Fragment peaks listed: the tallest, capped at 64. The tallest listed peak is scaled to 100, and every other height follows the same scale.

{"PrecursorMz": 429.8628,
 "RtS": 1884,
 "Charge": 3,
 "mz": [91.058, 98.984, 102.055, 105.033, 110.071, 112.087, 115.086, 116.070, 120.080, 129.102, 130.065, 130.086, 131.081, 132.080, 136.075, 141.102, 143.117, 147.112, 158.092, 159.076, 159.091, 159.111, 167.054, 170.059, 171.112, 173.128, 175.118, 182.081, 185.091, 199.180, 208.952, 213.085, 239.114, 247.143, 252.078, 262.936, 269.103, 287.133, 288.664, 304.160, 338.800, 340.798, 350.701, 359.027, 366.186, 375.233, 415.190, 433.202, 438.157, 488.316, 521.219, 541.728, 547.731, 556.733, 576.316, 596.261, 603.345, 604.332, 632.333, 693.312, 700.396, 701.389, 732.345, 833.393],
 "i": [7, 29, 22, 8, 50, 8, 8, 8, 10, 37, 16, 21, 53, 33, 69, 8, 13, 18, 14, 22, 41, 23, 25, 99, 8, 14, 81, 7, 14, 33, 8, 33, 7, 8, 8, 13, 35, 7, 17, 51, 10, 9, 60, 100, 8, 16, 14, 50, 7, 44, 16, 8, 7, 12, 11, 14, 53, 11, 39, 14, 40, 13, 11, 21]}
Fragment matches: y1 +R (175.118) | y2 +E (304.160) | y3 +E (433.202) | y6 +EGI (732.345) | y7 +T (833.393) | y1-NH3 (158.092) | y2-NH3 (287.133) | y3-H2O (415.190) | immonium E (102.055) | immonium H (110.071) | immonium R-NH3 (112.087) | immonium W (159.091)
Proposed peptide: WMHTEGIEER (confidence 0.99)
Elemental formula: C55H82N16O18S; Calculated monoisotopic mass: 1286.5714 Da; Error: -3.7 ppm; Cleavages seen: 5 of 9; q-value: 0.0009; Protein's organism: Nitrospira moscoviensis; Observed mass: 1286.567 Da; Order taken from the database: W1-H3, E5-I7
Likely interfering peptide: SAPDLSLR, charge 2, m/z 429.74; its peaks: b2 (159.076) | y3 (375.233) | y4 (488.316) | y5 (603.345) | y6 (700.396)

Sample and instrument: Species of origin: Nitrospira moscoviensis. Experimental condition: run type: fraction series; strain: M-1; genome: NZ_CP011801.1; material: cells; medium: NOB mineral salts medium with nitrite; setting: membrane bioreactor, steady state; extract: soluble protein fraction, high pH reversed-phase fractionated; fraction: high pH fraction 3. Digestion of the proteins employed trypsin. Data acquired on Q Exactive.